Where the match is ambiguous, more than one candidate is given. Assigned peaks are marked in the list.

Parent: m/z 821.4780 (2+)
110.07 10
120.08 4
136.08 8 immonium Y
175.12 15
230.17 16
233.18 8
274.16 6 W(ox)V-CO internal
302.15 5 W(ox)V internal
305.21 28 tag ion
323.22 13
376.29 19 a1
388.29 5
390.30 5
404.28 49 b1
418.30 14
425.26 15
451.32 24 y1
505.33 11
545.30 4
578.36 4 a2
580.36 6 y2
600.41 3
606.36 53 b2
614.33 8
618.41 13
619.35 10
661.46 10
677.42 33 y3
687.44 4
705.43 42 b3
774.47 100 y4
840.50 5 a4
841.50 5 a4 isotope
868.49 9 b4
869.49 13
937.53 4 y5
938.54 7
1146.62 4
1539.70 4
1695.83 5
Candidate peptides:
* (tmtpro)-VW(ox)VYPPEK(tmtpro) (0.90)
Mods: a TMTpro tag on the N-terminus, oxidation on W2 and a TMTpro tag on K8
Molecular formula: C67[13C]14H122N12[15N]4O19
Bond coverage: 7 of 7
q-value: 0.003
From protein: Hemopexin (HPX, P02790)
Position in protein: 116-123
Precursor neutral mass: 1640.941 Da
Residues whose order the peaks leave open: none

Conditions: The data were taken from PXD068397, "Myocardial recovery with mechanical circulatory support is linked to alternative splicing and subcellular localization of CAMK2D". The sample derives from Homo sapiens. Enzyme: trypsin. Mass spectrometer used: Q Exactive HF-X. These are deconvoluted peaks, so an ion of higher charge, the precursor included, can appear at its 1+ m/z.